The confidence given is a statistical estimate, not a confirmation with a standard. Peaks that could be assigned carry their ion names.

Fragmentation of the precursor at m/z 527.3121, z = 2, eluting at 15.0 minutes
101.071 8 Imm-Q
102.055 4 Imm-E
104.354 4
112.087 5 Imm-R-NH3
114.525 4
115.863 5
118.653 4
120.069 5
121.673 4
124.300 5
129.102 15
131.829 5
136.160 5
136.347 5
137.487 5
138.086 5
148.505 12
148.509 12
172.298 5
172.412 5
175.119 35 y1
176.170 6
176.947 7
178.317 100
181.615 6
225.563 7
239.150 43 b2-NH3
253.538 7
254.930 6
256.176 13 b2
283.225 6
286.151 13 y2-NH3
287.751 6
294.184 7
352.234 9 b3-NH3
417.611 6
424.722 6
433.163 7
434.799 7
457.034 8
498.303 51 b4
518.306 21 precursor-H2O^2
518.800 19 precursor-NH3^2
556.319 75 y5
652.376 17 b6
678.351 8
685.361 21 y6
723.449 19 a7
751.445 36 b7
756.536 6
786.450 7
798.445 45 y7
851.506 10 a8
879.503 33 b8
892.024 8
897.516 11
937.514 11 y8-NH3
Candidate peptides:
* VRIEPGVQR | 0.99
Mods: none | Monoisotopic mass: 1052.6091 Da | Error: +0.5 ppm | Share of listed intensity explained: 59% | Backbone bonds with an ion: 6 of 8 | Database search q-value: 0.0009 | Neutral mass: 1052.610 Da | Order not fixed by the main ion series: V1-R2, P5-G6

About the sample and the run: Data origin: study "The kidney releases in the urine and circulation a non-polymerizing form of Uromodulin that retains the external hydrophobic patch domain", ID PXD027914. Experimental condition: organism: Homo sapiens; method: Orbitrap Fusion Lumos, trypsin digest, EThcD. Protease: trypsin. Fragmentation technique: HCD.